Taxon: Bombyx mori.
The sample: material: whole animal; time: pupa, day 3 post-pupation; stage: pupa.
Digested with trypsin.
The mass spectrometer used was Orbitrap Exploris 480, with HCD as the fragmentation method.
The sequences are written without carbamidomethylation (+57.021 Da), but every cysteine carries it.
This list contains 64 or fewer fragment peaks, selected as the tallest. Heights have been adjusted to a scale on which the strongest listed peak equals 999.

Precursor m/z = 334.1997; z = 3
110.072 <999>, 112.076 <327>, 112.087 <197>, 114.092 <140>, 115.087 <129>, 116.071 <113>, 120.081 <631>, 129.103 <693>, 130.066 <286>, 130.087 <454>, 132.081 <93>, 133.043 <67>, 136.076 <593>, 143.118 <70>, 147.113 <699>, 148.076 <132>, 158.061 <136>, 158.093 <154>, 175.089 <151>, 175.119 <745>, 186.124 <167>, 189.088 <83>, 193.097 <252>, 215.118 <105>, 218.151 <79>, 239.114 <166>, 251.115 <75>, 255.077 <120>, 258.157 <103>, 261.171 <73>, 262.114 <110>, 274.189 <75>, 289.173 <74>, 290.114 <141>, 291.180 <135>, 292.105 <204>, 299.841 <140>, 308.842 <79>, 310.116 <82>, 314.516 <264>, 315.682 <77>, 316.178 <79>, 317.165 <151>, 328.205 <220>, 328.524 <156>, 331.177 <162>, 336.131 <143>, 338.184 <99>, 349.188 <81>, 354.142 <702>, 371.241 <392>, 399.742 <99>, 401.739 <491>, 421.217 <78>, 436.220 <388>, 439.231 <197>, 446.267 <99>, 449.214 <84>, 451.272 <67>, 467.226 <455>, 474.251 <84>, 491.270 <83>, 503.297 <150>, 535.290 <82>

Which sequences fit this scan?
[Acetyl]-RFQRPVR
Estimated confidence: fairly confident, 85%
Not ruled out: none

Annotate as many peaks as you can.
112.087 = imm R-NH3; 120.081 = imm F; 158.093 = y1-NH3; 175.119 = y1; 186.124 = y3++; 274.189 = y2; 315.682 = b4++; 328.205 = y5++; 328.524 = prec-NH3+++; 371.241 = y3; 401.739 = y6++; 474.251 = b3

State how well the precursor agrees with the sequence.
Expected m/z 334.1982; deviation +4.6 ppm.